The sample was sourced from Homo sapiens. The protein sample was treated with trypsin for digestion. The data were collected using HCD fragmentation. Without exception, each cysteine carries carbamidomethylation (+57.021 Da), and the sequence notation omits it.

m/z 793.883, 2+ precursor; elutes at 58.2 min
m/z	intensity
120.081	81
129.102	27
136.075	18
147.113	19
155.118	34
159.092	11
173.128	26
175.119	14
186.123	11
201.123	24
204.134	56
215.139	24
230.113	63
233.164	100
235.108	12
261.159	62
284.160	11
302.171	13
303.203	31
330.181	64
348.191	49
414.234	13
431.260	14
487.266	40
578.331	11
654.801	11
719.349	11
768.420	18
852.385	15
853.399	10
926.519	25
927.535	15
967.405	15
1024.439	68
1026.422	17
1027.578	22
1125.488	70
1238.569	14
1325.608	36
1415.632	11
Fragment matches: 147.113 -> y1, 204.134 -> y2, 303.203 -> y3, 431.260 -> y4, 578.331 -> y5, 261.159 -> b2, 348.191 -> b3, 129.102 -> y1-H2O, 186.123 -> y2-H2O, 414.234 -> y4-NH3, 654.801 -> y12-H2O^2+, 330.181 -> b3-H2O, 233.164 -> a2, 173.128 -> internal SL-CO, 201.123 -> internal SL, 215.139 -> internal LT, 235.108 -> internal FS, 284.160 -> internal SLT-H2O, 302.171 -> internal SLT, 120.081 -> Imm-F
Top hit: LFSLTGDDCFQVGK (99%)
Modified residues: only the fixed ones
Monoisotopic mass: 1585.7446 Da
Explained intensity: 56%
Bond coverage: 7 of 13
Protein's organism: Homo sapiens
Precursor neutral mass: 1585.751 Da